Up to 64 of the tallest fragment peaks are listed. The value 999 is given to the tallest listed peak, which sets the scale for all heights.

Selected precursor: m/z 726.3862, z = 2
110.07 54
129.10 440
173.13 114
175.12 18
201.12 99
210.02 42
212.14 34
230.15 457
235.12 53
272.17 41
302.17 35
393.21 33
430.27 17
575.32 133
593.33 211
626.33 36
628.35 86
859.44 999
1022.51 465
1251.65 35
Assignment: SITKYPMTVQGAR
Reliability: very likely, 90%
Molecular formula: C63H106N18O19S
Mass error: -1.6 ppm
Explained intensity: 79%
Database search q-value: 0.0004
Precursor neutral mass: 1450.758 Da
Order not fixed by the main ion series: S1-I2, P6-A12
Peak assignments: 173.13 a2, 175.12 y1, 201.12 b2, 212.14 internal-TK-H2O, 230.15 internal-TK, 302.17 b3, 393.21 internal-TKY, 430.27 b4, 575.32 b5-H2O, 593.33 b5, 626.33 y11++, 859.44 y8, 1022.51 y9, 1251.65 y11

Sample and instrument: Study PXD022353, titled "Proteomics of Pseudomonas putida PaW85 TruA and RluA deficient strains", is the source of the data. The sample originates from Pseudomonas putida KT2440. Recorded for this sample: strain: PaW85 (KT2440 isogenic); material: whole cells; genotype: truA deletion; medium: M9 glucose + casamino acids; time: mid-log phase. enzyme=trypsin. Instrument of acquisition: LTQ Orbitrap XL.